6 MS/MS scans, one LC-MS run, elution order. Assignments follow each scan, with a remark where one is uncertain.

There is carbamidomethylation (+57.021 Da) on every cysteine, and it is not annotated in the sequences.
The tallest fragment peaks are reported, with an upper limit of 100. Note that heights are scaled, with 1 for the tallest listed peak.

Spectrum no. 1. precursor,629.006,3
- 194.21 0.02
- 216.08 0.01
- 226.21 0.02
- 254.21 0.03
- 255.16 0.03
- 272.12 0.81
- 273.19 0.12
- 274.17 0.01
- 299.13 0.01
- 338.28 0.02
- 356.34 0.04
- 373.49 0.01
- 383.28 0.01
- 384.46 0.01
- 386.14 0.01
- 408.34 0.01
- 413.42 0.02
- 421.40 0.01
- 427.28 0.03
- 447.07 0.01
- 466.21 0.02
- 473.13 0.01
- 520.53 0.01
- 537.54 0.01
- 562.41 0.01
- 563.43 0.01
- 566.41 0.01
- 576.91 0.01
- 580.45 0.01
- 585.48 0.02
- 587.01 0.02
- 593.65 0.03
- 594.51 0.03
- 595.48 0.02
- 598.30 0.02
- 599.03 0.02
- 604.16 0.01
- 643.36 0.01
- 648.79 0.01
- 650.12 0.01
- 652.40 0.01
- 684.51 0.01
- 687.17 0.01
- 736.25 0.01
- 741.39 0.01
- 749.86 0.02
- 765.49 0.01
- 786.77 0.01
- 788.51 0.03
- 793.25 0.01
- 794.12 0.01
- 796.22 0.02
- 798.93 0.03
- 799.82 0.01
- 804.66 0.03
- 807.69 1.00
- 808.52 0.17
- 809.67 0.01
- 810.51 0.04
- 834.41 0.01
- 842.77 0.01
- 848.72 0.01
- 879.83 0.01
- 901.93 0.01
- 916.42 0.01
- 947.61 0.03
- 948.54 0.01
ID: KLALQLHPDRNPDDPR (confidence 80%); alternatively other (confidence 20%)
Fragment ions:
mz,ion
254.21,y2-H2O
255.16,y2-NH3
272.12,y2
749.86,b13^2+
804.66,b7
807.69,b14^2+

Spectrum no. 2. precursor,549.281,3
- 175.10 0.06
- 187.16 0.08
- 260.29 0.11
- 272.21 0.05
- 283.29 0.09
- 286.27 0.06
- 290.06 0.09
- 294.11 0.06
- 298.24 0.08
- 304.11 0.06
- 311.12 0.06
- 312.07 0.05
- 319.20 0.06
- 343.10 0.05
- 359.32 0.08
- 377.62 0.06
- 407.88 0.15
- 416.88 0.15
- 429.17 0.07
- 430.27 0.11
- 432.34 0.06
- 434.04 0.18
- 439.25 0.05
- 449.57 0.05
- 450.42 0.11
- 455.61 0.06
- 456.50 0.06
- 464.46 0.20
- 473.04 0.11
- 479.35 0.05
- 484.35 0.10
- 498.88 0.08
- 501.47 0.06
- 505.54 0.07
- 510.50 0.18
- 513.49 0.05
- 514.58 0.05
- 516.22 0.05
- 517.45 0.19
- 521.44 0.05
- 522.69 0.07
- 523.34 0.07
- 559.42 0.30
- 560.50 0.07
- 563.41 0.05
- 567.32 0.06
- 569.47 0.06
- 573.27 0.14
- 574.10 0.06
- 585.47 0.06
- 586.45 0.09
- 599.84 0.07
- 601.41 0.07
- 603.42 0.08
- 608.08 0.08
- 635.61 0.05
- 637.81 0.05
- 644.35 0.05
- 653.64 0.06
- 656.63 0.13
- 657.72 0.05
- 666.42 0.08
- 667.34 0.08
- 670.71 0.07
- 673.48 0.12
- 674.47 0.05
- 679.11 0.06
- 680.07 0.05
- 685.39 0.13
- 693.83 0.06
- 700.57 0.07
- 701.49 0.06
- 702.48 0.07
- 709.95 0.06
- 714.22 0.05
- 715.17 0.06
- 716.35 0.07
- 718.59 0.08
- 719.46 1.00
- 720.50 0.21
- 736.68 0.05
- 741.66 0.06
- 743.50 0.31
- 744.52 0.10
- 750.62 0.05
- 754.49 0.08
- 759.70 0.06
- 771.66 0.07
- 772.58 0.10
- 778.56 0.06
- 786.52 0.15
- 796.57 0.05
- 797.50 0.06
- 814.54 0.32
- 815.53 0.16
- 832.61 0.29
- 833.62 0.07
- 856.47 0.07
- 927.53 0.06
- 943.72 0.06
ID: CEKVPAELCEAVLK (confidence 99%)
Fragment ions:
mz,ion
260.29,y2
290.06,b2
359.32,y3
407.88,b7^2+ or y7-H2O^2+
416.88,y7^2+
430.27,y4
464.46,b8^2+
559.42,y5
560.50,y5 isotope
685.39,b6
719.46,y6
720.50,y6 isotope
743.50,y13^2+
814.54,b7
815.53,b7 isotope
832.61,y7
833.62,y7 isotope
927.53,b8

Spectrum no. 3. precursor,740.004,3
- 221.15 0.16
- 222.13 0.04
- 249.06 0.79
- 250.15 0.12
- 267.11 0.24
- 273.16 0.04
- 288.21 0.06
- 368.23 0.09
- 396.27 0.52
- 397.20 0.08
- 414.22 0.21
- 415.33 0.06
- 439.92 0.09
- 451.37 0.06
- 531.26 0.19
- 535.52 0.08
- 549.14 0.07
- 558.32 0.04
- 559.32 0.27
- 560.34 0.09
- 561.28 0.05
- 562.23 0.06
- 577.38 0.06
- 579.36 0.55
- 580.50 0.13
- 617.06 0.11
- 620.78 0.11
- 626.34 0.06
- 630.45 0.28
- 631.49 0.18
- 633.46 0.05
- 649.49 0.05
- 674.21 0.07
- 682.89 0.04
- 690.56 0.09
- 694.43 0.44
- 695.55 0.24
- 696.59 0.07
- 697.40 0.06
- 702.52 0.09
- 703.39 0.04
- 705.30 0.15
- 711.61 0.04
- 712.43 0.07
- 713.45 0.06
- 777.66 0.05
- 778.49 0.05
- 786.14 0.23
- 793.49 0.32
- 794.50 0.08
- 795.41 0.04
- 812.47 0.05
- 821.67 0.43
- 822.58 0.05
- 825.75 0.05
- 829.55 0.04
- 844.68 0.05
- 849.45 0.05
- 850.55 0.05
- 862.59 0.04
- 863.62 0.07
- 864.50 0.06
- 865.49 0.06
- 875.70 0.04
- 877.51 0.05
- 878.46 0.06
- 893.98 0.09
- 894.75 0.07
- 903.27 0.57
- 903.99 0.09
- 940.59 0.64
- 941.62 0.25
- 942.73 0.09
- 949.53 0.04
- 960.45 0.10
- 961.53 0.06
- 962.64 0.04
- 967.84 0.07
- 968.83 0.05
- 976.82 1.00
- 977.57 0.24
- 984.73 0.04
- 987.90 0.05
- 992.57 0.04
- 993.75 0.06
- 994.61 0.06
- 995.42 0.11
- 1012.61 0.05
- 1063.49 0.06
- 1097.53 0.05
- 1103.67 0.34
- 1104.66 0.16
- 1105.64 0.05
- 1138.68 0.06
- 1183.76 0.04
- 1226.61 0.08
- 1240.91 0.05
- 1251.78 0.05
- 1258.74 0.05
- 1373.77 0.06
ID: EHFYATNDHYFVDQYLR (confidence 99%)
Fragment ions:
mz,ion
267.11,b2
288.21,y2
396.27,b3-H2O
397.20,b3-H2O isotope
414.22,b3
415.33,b3 isotope
451.37,y3
558.32,b9^2+
559.32,b4-H2O
560.34,b4-H2O isotope
577.38,b4
579.36,y4
580.50,y4 isotope
620.78,y9^2+
694.43,y5
695.55,y5 isotope
786.14,y12^2+
793.49,y6
794.50,y6 isotope
821.67,y13^2+
893.98,y14-H2O^2+
903.27,y14^2+
940.59,y7
941.62,y7 isotope
960.45,b8-H2O
961.53,b8-H2O isotope
976.82,y15^2+
1097.53,b9-H2O
1103.67,y8
1104.66,y8 isotope

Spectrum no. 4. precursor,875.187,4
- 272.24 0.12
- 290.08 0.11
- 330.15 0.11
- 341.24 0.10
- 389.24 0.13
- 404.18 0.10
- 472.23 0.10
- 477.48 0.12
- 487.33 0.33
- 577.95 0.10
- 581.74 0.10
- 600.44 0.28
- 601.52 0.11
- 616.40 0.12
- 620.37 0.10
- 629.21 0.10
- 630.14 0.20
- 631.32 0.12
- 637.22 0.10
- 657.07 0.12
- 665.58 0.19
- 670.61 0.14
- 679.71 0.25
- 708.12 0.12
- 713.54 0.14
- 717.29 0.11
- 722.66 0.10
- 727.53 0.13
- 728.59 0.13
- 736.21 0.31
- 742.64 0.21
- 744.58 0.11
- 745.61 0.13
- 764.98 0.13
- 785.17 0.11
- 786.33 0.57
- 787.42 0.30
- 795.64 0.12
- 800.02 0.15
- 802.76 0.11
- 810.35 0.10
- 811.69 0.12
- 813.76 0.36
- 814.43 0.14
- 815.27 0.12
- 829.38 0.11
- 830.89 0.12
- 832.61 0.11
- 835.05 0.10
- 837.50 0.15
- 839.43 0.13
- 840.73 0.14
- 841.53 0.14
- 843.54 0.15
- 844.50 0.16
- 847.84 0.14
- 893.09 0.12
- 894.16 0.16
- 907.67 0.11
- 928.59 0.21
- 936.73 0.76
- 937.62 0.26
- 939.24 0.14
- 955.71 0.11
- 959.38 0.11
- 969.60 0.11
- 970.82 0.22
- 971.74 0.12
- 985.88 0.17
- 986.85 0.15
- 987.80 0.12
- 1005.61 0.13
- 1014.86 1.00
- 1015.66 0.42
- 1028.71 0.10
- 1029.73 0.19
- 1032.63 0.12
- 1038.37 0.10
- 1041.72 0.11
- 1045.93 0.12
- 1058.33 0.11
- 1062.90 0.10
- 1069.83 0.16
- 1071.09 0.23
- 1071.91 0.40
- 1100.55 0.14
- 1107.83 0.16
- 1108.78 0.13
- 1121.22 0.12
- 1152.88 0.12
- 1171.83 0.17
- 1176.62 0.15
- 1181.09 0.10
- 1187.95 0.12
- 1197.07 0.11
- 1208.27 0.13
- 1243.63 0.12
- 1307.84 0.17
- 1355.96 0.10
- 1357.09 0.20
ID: AEEFHKLNCEVLGVSVDSQFTHLAWINTPR (confidence 99%)
Fragment ions:
mz,ion
272.24,y2
330.15,b3
487.33,y4
600.44,y5
601.52,y5 isotope
736.21,b12^2+
786.33,y6
787.42,y6 isotope
813.76,b14^2+
893.09,y15^2+
936.73,y16^2+
969.60,b8
970.82,y8
971.74,y8 isotope
1014.86,y18^2+
1071.09,y19^2+
1107.83,y9
1108.78,y9 isotope
1355.96,y11
1357.09,b24^2+

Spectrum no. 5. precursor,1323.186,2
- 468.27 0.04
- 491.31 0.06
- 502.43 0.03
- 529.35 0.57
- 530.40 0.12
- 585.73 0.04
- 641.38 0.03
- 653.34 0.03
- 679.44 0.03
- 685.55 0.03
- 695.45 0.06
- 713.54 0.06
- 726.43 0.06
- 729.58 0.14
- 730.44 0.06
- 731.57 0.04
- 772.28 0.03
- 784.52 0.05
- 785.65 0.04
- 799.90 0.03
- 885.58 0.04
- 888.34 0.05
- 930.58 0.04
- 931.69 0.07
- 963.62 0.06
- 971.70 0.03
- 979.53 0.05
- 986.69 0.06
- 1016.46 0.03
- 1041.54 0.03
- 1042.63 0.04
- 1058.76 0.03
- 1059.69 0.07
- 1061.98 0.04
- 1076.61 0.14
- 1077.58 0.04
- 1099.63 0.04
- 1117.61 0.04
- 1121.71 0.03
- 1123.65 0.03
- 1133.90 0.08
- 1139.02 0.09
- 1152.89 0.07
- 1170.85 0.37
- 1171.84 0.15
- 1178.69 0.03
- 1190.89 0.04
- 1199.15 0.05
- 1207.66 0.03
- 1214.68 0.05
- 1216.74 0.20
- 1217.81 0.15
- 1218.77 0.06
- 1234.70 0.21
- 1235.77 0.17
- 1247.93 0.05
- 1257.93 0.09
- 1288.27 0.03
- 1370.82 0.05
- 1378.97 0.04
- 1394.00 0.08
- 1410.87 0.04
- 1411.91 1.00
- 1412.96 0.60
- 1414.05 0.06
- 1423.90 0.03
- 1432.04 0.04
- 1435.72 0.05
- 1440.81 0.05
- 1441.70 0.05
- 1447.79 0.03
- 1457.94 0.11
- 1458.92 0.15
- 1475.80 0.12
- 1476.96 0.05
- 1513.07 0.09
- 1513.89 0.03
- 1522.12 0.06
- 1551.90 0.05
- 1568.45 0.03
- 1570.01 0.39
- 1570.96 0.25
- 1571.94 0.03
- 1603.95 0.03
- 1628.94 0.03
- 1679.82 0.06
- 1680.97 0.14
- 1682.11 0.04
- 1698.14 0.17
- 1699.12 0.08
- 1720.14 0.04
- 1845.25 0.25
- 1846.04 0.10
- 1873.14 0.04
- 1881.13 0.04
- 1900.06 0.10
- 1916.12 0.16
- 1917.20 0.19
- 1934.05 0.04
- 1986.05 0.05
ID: SINMGNIAFQGTPGSPSGSLSIPITAK (confidence 90%)
Fragment ions:
mz,ion
529.35,y5
530.40,y5 isotope
713.54,b7-NH3
729.58,y7
730.44,b7
784.52,b8-NH3
930.58,b9-H2O
931.69,b9-NH3
986.69,y10
1058.76,b10-H2O
1059.69,b10-NH3
1076.61,b10
1077.58,b10 isotope
1170.85,y12
1171.84,y12 isotope
1216.74,b12-H2O
1217.81,b12-H2O isotope
1234.70,b12
1235.77,b12 isotope
1257.93,y13
1370.82,b14-H2O
1411.91,y15
1412.96,y15 isotope
1447.79,a15
1457.94,b15-H2O
1458.92,b15-NH3
1475.80,b15
1476.96,b15 isotope
1513.07,y16
1513.89,y16 isotope
1551.90,y17-H2O
1570.01,y17
1570.96,y17 isotope
1680.97,y18-NH3
1682.11,y18-NH3 isotope
1698.14,y18
1699.12,y18 isotope
1845.25,y19
1900.06,b20-NH3
1916.12,y20
1917.20,y20 isotope
1986.05,b21-H2O

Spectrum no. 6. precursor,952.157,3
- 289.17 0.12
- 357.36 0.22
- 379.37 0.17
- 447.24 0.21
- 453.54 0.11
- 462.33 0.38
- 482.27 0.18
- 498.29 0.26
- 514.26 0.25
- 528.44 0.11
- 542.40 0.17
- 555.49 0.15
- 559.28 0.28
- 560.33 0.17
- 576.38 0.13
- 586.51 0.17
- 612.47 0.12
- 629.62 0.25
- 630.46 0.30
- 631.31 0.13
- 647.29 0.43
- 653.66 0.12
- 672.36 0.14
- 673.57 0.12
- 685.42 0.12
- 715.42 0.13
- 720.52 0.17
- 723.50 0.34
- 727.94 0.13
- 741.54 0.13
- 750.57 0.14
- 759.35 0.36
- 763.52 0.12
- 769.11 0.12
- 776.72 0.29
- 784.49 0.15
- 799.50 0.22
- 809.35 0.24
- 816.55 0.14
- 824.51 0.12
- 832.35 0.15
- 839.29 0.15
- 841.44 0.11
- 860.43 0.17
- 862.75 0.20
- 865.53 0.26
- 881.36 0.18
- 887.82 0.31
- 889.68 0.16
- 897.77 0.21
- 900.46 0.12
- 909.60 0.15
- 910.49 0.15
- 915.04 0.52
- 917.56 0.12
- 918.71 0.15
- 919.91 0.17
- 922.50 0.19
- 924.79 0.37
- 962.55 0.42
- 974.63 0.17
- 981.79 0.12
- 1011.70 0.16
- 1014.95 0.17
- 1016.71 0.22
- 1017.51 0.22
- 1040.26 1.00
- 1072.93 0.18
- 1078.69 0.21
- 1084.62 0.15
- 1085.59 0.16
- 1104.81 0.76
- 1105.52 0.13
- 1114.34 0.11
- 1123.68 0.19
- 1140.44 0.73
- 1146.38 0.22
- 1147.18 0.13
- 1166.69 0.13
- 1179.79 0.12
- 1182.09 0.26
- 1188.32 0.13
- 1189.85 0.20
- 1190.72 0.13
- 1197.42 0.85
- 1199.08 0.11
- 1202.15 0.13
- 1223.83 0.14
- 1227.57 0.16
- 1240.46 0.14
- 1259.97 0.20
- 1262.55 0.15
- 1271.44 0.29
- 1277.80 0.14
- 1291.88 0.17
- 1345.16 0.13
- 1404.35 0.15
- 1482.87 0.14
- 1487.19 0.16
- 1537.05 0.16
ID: SLNFNAEGEPELLM[Oxidation]LANWRPAQPLK (confidence 99%)
Fragment ions:
mz,ion
357.36,y3
462.33,b4
576.38,b5
630.46,b6-NH3
631.31,b6-NH3 isotope
647.29,b6
653.66,y6
759.35,b7-NH3
962.55,b9
1011.70,y17^2+
1040.26,y18^2+
1104.81,y19^2+
1140.44,y20^2+
1197.42,y21^2+

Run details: Sample from Ovis aries. Granulosa cells lysed in SDS buffer; 50 µg protein run on SDS-PAGE, cut into 4 strips, in-gel reduced, alkylated, trypsin digested, C18 cleaned; nanoLC (C18, 90 min gradient) on LTQ Orbitrap Velos Pro, positive DDA top-20 CID. The protease here was trypsin. Instrument of acquisition: LTQ Orbitrap Velos. Fragment masses are of low resolution, good to about 0.5 m/z.